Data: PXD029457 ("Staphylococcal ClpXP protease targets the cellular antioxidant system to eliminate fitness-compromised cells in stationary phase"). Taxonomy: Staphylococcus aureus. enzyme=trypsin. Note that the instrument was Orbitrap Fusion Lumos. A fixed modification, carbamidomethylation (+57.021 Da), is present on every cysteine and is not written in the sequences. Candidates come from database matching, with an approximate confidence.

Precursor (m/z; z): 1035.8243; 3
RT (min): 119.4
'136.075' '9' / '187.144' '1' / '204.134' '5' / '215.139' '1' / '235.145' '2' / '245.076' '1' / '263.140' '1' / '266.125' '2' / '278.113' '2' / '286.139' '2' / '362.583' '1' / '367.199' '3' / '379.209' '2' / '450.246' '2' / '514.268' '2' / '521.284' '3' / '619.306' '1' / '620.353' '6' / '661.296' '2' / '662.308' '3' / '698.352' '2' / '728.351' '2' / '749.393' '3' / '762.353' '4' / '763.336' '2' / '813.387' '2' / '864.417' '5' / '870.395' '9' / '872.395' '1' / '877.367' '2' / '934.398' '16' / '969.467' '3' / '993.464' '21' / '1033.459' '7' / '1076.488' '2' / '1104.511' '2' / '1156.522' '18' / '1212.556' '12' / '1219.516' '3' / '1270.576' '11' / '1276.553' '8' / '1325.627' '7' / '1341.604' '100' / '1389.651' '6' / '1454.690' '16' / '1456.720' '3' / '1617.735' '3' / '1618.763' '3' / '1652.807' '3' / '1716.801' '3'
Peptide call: HQLAAVEDEYNAIYVIGDAVGDTM[Oxidation]FYGK, secure, 99%
Modifications: oxidation on M24
Formula: C139H205N33O46S
Precursor error: +2.4 ppm
Marked peaks: 1341.604 b12, 993.464 b9, 1156.522 b10, 1454.690 b13, 934.398 y8, 1212.556 y12-CH4SO, 1270.576 b11, 136.075 imm. Y, 870.395 y8-CH4SO, 1276.553 y12, 1033.459 y9, 620.353 b6, 1389.651 y13, 864.417 b8, 204.134 y2, 762.353 y6, 1617.735 b14, 367.199 y3, 749.393 b7, 662.308 b12-H2O^2, 1716.801 b15, 521.284 b5, 969.467 y9-CH4SO, 1219.516 y11, 450.246 b4, 235.145 int YV-CO, 698.352 y6-CH4SO, 877.367 y7, 1104.511 y10, 278.113 int YN, 266.125 b2, 514.268 y4, 661.296 y5, 379.209 b3, 286.139 int IGD, 263.140 int YV, 245.076 int ED